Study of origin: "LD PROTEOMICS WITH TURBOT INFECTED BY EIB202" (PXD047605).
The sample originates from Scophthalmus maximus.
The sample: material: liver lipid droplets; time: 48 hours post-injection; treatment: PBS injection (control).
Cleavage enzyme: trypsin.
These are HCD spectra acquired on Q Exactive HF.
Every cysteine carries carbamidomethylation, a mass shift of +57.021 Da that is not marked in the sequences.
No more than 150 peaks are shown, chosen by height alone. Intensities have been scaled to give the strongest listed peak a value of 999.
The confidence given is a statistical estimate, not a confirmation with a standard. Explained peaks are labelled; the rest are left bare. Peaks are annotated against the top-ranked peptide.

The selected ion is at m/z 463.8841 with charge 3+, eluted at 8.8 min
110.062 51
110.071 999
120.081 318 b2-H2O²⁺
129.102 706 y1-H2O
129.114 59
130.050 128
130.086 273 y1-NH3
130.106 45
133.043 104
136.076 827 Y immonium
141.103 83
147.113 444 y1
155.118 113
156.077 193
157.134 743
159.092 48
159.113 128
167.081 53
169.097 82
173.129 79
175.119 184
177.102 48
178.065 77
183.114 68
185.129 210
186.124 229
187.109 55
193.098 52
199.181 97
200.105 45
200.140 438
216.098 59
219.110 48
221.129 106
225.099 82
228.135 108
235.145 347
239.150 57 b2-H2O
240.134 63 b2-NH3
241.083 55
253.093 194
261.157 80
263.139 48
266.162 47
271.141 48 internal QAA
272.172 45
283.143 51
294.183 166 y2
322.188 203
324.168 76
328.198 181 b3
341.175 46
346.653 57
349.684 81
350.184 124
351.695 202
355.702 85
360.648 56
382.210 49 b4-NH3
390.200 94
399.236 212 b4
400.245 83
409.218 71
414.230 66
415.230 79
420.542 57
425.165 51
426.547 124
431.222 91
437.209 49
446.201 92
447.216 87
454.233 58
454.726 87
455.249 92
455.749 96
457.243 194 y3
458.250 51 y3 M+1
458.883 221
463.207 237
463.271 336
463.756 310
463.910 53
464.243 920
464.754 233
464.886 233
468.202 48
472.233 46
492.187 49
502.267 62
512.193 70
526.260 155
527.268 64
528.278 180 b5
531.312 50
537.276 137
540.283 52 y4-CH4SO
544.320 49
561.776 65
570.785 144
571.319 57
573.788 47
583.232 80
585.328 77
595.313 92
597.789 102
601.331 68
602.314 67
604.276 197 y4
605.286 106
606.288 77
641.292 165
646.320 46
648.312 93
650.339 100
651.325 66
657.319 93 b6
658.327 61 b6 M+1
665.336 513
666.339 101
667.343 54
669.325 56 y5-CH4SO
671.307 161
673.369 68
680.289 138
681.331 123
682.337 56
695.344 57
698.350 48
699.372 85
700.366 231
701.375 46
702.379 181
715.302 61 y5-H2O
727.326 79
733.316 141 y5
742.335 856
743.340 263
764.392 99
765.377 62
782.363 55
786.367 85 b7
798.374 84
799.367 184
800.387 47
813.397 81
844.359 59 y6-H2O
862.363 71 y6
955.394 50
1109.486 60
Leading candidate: KQAAEEEM[Oxidation]YFK
Confidence: 99%
Theoretical neutral mass: 1388.6282 Da; Explained intensity: 22%; Bonds covered: 8 of 10; From protein: ATPase inhibitor, mitochondrial (atp5if1b, A0A8D3EAF8); Protein positions: 51-61; Protein's organism: Scophthalmus maximus; Neutral mass: 1388.630 Da; Order not shown by the fragments: K1-A3
Probably mixed in: YVQQSFR (2+, m/z 464.24): y1 175.119, b2 263.139, y2 322.188, y3 409.218, y4 537.276, b5 606.288, y5 665.336